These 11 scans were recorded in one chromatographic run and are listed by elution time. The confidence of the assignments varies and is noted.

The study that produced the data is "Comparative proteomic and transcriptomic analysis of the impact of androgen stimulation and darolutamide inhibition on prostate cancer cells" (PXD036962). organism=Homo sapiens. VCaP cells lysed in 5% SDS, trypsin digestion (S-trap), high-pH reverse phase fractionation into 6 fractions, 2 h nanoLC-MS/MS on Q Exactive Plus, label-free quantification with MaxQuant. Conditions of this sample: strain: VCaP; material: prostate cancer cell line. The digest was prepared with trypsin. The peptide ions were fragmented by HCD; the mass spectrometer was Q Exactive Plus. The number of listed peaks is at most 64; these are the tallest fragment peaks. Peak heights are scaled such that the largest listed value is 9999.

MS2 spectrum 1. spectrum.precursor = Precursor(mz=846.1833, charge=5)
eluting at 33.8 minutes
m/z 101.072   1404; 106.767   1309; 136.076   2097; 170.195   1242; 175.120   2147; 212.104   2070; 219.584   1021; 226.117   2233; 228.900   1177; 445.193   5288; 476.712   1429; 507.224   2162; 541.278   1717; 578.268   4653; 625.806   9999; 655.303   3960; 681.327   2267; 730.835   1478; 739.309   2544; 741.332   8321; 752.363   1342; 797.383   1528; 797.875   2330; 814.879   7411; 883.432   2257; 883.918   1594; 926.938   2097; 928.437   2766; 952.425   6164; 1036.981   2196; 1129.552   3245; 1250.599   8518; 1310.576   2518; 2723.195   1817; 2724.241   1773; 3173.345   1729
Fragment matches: 175.120 = y1 | 541.278 = y4 | 928.437 = y7 | 1250.599 = y10 | 625.806 = y10^2 | 797.383 = y13^2 | 883.432 = y15^2 | 926.938 = y16^2 | 1036.981 = y18^2 | 507.224 = b5 | 578.268 = b6 | 741.332 = b7 | 952.425 = b9 | 476.712 = b9^2 | 681.327 = y11-17^2 | 730.835 = b15-18^2 | 212.104 = internal NP | 226.117 = internal QP | 101.072 = imm(Q) | 136.076 = imm(Y)
Suggested sequence: SNPHAAYPNPGPSTSQPQSSM(+15.99)GYSATSQQPPQYSHQTHR selected as M+2
Confidence: 65%
Could also be: SNPHAAYPNPGPSTSQPQ(+0.98)SSM(+15.99)GYSATSQQPPQYSHQTHR selected as M+1 [20%]
From protein: Cyclin-dependent kinase 8 (CDK8, P49336) | Species: Homo sapiens

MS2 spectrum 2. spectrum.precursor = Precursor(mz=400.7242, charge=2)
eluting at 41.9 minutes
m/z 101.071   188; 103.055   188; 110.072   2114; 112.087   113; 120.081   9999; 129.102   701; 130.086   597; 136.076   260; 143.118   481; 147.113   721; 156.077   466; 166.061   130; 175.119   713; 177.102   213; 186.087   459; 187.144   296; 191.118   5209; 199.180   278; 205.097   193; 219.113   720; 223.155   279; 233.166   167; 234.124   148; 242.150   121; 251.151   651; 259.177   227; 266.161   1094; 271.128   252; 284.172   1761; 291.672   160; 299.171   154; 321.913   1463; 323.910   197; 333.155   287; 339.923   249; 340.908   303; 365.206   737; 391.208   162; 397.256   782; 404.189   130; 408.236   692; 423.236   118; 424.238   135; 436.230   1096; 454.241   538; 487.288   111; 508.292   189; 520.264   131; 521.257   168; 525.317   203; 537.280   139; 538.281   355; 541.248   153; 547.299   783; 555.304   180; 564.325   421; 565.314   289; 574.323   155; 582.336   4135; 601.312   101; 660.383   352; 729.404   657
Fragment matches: 147.113 = y1 | 284.172 = y2 | 397.256 = y3 | 525.317 = y4 | 582.336 = y5 | 291.672 = y5^2 | 729.404 = y6 | 365.206 = y6^2 | 219.113 = b2 | 404.189 = b4 | 129.102 = y1-18 | 130.086 = y1-17 | 266.161 = y2-18 | 508.292 = y4-17 | 565.314 = y5-17 | 191.118 = a2 | 177.102 = internal FG-28 | 186.087 = internal GQ | 205.097 = internal FG | 223.155 = internal LH-28 | 242.150 = internal QL | 251.151 = internal LH | 299.171 = internal GQL | 333.155 = internal FGQ | 436.230 = internal GQLH | 101.071 = imm(Q) | 110.072 = imm(H) | 120.081 = imm(F)
Suggested sequence: AFGQLHK
Confidence: 99%
Could also be: nothing close
Mass error: -0.3 ppm | Backbone bonds with an ion: 6 of 6 | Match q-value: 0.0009 | From protein: Interleukin enhancer-binding factor 3 (ILF3, Q12906) | Species: Homo sapiens | Residues whose order the peaks leave open: none

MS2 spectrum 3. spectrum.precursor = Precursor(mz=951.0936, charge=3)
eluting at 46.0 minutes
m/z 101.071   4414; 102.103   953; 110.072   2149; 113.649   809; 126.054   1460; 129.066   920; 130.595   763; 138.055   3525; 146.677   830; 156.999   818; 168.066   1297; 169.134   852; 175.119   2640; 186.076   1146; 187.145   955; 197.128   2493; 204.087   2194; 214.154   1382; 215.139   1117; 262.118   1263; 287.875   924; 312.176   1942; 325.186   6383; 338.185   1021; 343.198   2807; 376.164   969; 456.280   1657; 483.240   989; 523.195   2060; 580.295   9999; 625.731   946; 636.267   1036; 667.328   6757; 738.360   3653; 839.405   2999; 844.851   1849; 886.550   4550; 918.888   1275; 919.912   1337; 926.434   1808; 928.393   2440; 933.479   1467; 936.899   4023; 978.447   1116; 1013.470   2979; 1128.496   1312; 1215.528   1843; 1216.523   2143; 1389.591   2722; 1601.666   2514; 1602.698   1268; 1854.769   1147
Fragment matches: 175.119 = y1 | 312.176 = y2 | 483.240 = y4 | 580.295 = y5 | 667.328 = y6 | 738.360 = y7 | 839.405 = y8 | 926.434 = y9 | 1013.470 = y10 | 1128.496 = y11 | 1215.528 = y12 | 1389.591 = y14 | 1601.666 = y16 | 844.851 = y17^2 | 936.899 = y19^2 | 215.139 = b2 | 343.198 = b3 | 456.280 = b4 | 1854.769 = y19-18 | 928.393 = y19-17^2 | 197.128 = b2-18 | 325.186 = b3-18 | 187.145 = a2 | 262.118 = internal NF | 523.195 = internal NFNM(+15.99) | 101.071 = imm(Q) | 110.072 = imm(H) | 1216.523 = y12 iso1
Suggested sequence: LTQINFNM(+15.99)PSSPDSSSDSSTASPGNHR selected as M+1
Confidence: 95%
Could also be: nothing close
Backbone bonds with an ion: 18 of 26 | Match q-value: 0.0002 | From protein: Ubiquitin carboxyl-terminal hydrolase 9Y (USP9Y, O00507) | Species: Homo sapiens | Residues whose order the peaks leave open: L1-T2, N5-M8, P9-S10, P12-D13, G24-N25

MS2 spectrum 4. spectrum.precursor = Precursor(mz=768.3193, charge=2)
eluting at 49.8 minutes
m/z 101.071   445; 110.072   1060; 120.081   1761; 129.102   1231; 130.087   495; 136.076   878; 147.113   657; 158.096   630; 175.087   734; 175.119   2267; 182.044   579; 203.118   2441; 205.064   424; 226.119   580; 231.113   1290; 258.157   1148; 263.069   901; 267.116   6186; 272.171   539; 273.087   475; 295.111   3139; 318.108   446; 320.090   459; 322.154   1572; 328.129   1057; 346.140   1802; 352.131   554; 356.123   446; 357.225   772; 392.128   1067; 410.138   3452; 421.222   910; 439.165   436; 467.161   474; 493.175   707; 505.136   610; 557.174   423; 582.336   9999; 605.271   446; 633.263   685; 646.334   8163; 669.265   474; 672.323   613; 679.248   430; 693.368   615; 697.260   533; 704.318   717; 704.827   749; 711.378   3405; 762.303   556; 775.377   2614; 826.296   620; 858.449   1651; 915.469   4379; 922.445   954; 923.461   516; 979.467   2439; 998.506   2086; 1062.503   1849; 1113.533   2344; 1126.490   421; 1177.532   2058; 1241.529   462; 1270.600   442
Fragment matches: 175.119 = y1 | 322.154 = y2 | 421.222 = y3 | 646.334 = y5 | 775.377 = y6 | 922.445 = y7 | 979.467 = y8 | 557.174 = b4 | 258.157 = y2-64 | 357.225 = y3-64 | 582.336 = y5-64 | 711.378 = y6-64 | 858.449 = y7-64 | 915.469 = y8-64 | 101.071 = imm(Q) | 120.081 = imm(F)
Suggested sequence: MFDM(+31.99)GFEPQVM(+15.99)R
Confidence: 80%
Could also be: M(+31.99)FDMGFEPQVM(+15.99)R [10%]
From protein: Probable ATP-dependent RNA helicase DDX46 (DDX46, Q7L014) | Species: Homo sapiens

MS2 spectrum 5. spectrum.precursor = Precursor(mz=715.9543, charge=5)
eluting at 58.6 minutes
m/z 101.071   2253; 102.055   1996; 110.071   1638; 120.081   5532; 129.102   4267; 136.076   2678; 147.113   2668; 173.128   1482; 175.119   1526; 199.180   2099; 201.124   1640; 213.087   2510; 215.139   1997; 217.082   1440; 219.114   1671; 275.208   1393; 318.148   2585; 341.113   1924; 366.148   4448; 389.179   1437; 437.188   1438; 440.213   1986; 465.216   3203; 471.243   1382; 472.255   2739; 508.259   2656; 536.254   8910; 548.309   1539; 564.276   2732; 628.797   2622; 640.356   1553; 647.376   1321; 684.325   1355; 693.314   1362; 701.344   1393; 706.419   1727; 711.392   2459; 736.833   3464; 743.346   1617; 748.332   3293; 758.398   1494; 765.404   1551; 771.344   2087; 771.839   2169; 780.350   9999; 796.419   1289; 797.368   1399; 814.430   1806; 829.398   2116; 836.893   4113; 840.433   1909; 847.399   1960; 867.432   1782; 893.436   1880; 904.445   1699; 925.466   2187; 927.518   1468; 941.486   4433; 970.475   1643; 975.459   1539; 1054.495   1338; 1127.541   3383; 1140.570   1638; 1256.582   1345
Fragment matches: 147.113 = y1 | 275.208 = y2 | 640.356 = y5 | 711.392 = y6 | 840.433 = y7 | 941.486 = y8 | 471.243 = y8^2 | 1127.541 = y10 | 564.276 = y10^2 | 1256.582 = y11 | 628.797 = y11^2 | 693.314 = y12^2 | 736.833 = y13^2 | 780.350 = y14^2 | 836.893 = y15^2 | 893.436 = y16^2 | 829.398 = y23^3 | 219.114 = b2 | 366.148 = b3 | 465.216 = b4 | 536.254 = b5 | 748.332 = b7 | 847.399 = b8 | 975.459 = b9 | 129.102 = y1-18 | 771.344 = y14-18^2 | 771.839 = y14-17^2 | 472.255 = b5-64 | 508.259 = a5 | 173.128 = internal IS-28 | 201.124 = internal IS | 213.087 = internal PD | 215.139 = internal TI | 217.082 = internal SE | 318.148 = internal AM(+15.99)V | 437.188 = internal ANNH | 440.213 = internal PDVQ | 101.071 = imm(Q) | 102.055 = imm(E) | 110.071 = imm(H) | 120.081 = imm(F)
Suggested sequence: FAM(+15.99)VAPDVQIEDGKGTILISSEEGETEANNHKK selected as M+2
Confidence: 99%
Could also be: nothing close
Backbone bonds with an ion: 21 of 32 | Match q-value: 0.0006 | From protein: SUMO-activating enzyme subunit 2 (UBA2, Q9UBT2) | Species: Homo sapiens | Residues whose order the peaks leave open: F1-A2, P6-D7, E11-I17, G24-E25, N29-H31

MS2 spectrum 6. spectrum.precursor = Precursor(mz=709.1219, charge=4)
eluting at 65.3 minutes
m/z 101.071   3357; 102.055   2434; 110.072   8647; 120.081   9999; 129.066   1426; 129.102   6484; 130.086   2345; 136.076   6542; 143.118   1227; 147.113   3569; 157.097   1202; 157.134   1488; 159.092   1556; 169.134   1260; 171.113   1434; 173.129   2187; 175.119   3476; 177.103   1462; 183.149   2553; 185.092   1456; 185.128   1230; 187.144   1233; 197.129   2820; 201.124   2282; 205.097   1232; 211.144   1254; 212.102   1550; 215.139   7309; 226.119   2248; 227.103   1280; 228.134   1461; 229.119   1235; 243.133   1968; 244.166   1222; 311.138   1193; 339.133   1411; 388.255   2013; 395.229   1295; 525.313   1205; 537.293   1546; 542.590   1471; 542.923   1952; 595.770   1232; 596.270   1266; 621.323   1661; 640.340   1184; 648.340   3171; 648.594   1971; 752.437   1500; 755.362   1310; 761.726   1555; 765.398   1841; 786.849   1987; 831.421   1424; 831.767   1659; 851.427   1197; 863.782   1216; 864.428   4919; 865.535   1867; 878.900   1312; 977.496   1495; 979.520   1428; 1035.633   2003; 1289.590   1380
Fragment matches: 147.113 = y1 | 388.255 = y4 | 525.313 = y5 | 752.437 = y7 | 865.535 = y8 | 1035.633 = y10 | 831.421 = y23^3 | 863.782 = y24^3 | 243.133 = b2 | 129.102 = y1-18 | 130.086 = y1-17 | 201.124 = y2-17 | 102.055 = a1 | 215.139 = a2 | 395.229 = internal PPIS | 621.323 = internal PPISPE | 101.071 = imm(Q) | 110.072 = imm(H)
Suggested sequence: ELPPISPEHSSEEVHQAVLNLHGIAK selected as M+2
Confidence: 80%
Could also be: ELPPISPEHSSEEVHQ(+0.98)AVLNLHGIAK selected as M+1 [5%]
From protein: DIS3-like exonuclease 2 (DIS3L2, Q8IYB7) | Species: Homo sapiens

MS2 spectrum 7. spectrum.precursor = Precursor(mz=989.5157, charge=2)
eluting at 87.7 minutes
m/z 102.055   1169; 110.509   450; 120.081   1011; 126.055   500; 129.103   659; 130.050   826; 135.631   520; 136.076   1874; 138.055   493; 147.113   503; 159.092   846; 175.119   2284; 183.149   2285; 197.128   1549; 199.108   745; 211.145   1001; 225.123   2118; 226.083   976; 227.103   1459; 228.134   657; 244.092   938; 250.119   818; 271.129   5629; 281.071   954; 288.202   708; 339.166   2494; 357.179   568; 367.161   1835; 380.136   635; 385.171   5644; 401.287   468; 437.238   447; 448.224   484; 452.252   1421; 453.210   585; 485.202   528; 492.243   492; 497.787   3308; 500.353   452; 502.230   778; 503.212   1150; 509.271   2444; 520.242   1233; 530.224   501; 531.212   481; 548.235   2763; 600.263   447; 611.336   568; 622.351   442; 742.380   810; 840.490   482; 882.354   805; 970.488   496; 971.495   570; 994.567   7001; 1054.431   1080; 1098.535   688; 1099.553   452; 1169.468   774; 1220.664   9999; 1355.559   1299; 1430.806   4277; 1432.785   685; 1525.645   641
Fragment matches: 175.119 = y1 | 288.202 = y2 | 401.287 = y3 | 500.353 = y4 | 840.490 = y7 | 994.567 = y9 | 497.787 = y9^2 | 1220.664 = y11 | 1430.806 = y13 | 271.129 = b2 | 385.171 = b3 | 548.235 = b4 | 367.161 = b3-18 | 530.224 = b4-18 | 531.212 = b4-17 | 357.179 = a3 | 520.242 = a4 | 183.149 = internal PI-28 | 199.108 = internal PE-28 | 211.145 = internal PI | 226.083 = internal EN-18 | 227.103 = internal PE | 244.092 = internal EN | 437.238 = internal PIPE | 102.055 = imm(E) | 136.076 = imm(Y)
Suggested sequence: (+27.99)-LENYPIPEPGPNEVLLR
Confidence: 65%
Could also be: nothing close

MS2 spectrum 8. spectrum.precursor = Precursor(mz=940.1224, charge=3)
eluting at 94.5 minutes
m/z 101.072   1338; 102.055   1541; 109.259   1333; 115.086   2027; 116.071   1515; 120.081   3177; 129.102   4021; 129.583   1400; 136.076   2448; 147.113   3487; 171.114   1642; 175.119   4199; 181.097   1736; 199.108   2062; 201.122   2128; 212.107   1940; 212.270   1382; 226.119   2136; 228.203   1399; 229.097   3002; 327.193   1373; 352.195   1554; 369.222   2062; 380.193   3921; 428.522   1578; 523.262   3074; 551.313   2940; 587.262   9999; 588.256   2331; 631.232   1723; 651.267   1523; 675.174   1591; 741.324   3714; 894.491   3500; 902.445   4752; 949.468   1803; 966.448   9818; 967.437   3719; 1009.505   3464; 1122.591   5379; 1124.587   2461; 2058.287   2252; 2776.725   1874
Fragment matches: 147.113 = y1 | 551.313 = y5 | 894.491 = y8 | 1009.505 = y9 | 1122.591 = y10 | 587.262 = b5 | 741.324 = b7 | 966.448 = b9 | 129.102 = y1-18 | 523.262 = b5-64 | 902.445 = b9-64 | 380.193 = internal PGPQ | 631.232 = internal PTMEGD | 101.072 = imm(Q) | 102.055 = imm(E) | 136.076 = imm(Y)
Suggested sequence: M(+15.99)RGPEPGPQPTMEGDVLDTLEALGYK selected as M+1
Confidence: 90%
Could also be: nothing close
Backbone bonds with an ion: 8 of 25 | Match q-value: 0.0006 | From protein: Protein FAM98B (FAM98B, Q52LJ0) | Species: Homo sapiens | Residues whose order the peaks leave open: M1-E5, P6-G7, P8-Q9, P10-V16, T19-E21, A22-Y25

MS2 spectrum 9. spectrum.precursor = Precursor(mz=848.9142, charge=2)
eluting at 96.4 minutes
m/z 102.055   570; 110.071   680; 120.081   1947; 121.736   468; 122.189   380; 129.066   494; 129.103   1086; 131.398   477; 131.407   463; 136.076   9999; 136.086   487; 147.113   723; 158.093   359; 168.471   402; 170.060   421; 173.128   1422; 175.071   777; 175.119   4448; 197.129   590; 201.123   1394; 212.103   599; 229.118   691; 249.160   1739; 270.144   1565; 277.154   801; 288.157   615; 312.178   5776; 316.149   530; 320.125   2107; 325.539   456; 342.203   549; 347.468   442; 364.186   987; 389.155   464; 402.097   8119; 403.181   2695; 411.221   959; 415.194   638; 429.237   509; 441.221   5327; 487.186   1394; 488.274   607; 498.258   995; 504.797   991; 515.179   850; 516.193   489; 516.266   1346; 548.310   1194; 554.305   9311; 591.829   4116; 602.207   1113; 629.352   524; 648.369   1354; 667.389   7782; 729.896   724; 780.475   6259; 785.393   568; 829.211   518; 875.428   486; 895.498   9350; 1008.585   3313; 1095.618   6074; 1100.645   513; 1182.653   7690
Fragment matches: 175.119 = y1 | 312.178 = y2 | 441.221 = y3 | 554.305 = y4 | 667.389 = y5 | 780.475 = y6 | 895.498 = y7 | 1008.585 = y8 | 504.797 = y8^2 | 1095.618 = y9 | 548.310 = y9^2 | 1182.653 = y10 | 591.829 = y10^2 | 648.369 = y11^2 | 729.896 = y12^2 | 402.097 = b3 | 515.179 = b4 | 602.207 = b5 | 158.093 = y1-17 | 487.186 = a4 | 173.128 = internal LS-28 | 175.071 = internal SS | 201.123 = internal LS | 229.118 = internal LD | 249.160 = internal YL-28 | 270.144 = internal LSS-18 | 277.154 = internal YL | 288.157 = internal LSS | 316.149 = internal SLD | 342.203 = internal LDL | 364.186 = internal YLS | 403.181 = internal SSLD | 429.237 = internal SLDL | 102.055 = imm(E) | 110.071 = imm(H) | 136.076 = imm(Y)
Suggested sequence: SC(+47.98)YLSSLDLLLEHR
Confidence: 85%
Could also be: nothing close
Mass error: +0.0 ppm | Backbone bonds with an ion: 12 of 13 | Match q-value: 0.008 | From protein: ADP-ribose glycohydrolase MACROD1 (MACROD1, Q9BQ69) | Species: Homo sapiens | Residues whose order the peaks leave open: S1-C2

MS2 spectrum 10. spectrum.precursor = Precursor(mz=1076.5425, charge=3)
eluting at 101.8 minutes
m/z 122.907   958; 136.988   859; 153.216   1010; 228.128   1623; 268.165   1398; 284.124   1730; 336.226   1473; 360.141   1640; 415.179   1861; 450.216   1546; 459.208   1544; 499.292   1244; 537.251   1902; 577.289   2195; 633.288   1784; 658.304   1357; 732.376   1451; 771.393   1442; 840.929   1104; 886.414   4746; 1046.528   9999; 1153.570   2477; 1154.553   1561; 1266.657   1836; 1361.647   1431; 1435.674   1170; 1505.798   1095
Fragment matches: 450.216 = y4 | 537.251 = y5 | 1046.528 = y10 | 360.141 = b3 | 459.208 = b4 | 658.304 = b6 | 771.393 = b7 | 886.414 = b8 | 1153.570 = b11 | 577.289 = b11^2 | 1266.657 = b12 | 268.165 = internal PLG | 284.124 = internal PAD | 415.179 = internal LDAD
Suggested sequence: (+27.99)-GHHVAQLDPLGILDADLDSSVPADIISSTDK
Confidence: 40%
Could also be: nothing close

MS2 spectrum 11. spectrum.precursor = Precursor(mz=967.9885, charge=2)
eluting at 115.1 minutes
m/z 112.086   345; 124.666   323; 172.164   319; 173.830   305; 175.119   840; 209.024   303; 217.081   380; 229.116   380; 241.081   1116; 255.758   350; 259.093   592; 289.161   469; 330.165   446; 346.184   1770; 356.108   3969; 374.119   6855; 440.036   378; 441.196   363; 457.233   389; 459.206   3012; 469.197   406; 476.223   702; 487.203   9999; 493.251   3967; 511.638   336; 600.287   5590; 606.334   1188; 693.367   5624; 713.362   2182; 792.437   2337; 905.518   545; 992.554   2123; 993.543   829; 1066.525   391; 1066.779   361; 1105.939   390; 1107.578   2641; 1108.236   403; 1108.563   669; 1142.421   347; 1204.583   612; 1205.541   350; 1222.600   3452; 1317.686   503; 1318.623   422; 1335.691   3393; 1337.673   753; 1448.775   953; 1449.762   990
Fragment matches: 175.119 = y1 | 289.161 = y2 | 346.184 = y3 | 493.251 = y4 | 606.334 = y5 | 693.367 = y6 | 792.437 = y7 | 905.518 = y8 | 992.554 = y9 | 1107.578 = y10 | 1222.600 = y11 | 1335.691 = y12 | 1448.775 = y13 | 259.093 = b2 | 374.119 = b3 | 487.203 = b4 | 600.287 = b5 | 476.223 = y4-17 | 1204.583 = y11-18 | 1317.686 = y12-18 | 241.081 = b2-18 | 356.108 = b3-18 | 469.197 = b4-18 | 459.206 = a4 | 217.081 = internal TD | 229.116 = internal DL | 330.165 = internal TDL | 112.086 = imm(R-17)
Suggested sequence: (+27.99)-ETDLLLDDSLVSIFGNR
Confidence: 90%
Could also be: nothing close
Mass error: -0.4 ppm | Backbone bonds with an ion: 15 of 16 | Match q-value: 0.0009 | From protein: Peroxiredoxin-5, mitochondrial (PRDX5, P30044) | Species: Homo sapiens | Residues whose order the peaks leave open: E1-T2